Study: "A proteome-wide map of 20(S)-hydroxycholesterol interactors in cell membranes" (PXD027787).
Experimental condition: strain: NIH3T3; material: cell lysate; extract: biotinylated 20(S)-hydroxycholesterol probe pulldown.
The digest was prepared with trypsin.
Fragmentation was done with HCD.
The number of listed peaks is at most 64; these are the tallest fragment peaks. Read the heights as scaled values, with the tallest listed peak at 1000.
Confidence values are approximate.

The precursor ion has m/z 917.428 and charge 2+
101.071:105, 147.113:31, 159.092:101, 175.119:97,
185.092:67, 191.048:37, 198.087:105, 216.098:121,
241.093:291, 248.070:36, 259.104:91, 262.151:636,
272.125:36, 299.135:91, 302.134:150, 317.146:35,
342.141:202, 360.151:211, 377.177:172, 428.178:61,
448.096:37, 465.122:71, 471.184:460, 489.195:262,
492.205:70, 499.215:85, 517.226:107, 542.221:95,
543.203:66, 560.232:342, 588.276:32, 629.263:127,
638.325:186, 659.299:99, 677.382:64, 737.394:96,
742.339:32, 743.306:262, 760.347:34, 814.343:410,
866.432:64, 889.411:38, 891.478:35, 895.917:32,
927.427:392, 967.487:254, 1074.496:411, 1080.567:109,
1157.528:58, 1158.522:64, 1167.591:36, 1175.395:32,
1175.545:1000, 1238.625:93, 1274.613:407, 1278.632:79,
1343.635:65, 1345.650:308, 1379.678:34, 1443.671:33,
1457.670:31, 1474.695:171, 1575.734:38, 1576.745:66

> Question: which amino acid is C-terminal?
R, that is, arginine.

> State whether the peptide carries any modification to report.
Yes. Reportable: oxidation on M7.

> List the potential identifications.
- STTTTDM[Oxidation]ITEVGTAFSR (confidence 0.99)

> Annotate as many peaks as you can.
262.151 y2+, 967.487 y9+, 638.325 y6+, 1080.567 y10+, 175.119 y1+, 737.394 y7+, 1278.632 y12-CH4SO+, 866.432 y8+, 272.125 b3-H2O+, 1379.678 y13-CH4SO+, 1443.671 y13+

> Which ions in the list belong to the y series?
y1, y2, y6, y7, y8, y9, y10 and y13.

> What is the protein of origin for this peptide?
ATP-dependent (S)-NAD(P)H-hydrate dehydratase (Naxd, Q9CZ42), residues 323 to 339.

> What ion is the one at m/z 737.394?
m/z 737.394 is y7+: the last 7 residues (VGTAFSR), charge 1+.